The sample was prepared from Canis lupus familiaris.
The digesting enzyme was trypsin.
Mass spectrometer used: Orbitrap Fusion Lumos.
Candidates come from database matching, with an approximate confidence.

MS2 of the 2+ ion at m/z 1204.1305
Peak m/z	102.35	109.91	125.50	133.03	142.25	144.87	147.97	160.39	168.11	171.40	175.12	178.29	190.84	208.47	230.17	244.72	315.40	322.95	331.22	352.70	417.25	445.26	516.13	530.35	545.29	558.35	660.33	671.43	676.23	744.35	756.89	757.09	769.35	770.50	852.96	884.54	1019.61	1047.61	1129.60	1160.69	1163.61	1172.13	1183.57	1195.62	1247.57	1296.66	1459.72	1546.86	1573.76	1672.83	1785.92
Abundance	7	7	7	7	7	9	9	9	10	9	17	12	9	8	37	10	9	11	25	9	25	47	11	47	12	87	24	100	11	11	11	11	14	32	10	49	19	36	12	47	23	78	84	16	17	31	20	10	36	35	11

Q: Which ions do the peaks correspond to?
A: y1 175.12 | intact tag 230.17 | b1 331.22 | y3 417.25 | b2 445.26 | a3 530.35 | b3 558.35 | y5 660.33 | b4 671.43 | y6-NH3 744.35 | b5 770.50 | b6 884.54 | a7 1019.61 | b7 1047.61 | b8 1160.69 | precursor-CH4SO++ 1172.13 | y10-CH4SO 1183.57 | precursor-NH3++ 1195.62 | y10 1247.57 | y11-CH4SO 1296.66 | y12-CH4SO 1459.72 | y13-CH4SO 1573.76 | y14-CH4SO 1672.83 | y15-CH4SO 1785.92

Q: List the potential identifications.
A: (tmt)-TNLIVNYLPQNM(ox)TQDELR (secure)

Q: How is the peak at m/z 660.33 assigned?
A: The signal at m/z 660.33 corresponds to y5, namely the last 5 residues (QDELR), charge 1+.

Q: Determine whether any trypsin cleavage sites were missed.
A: Zero.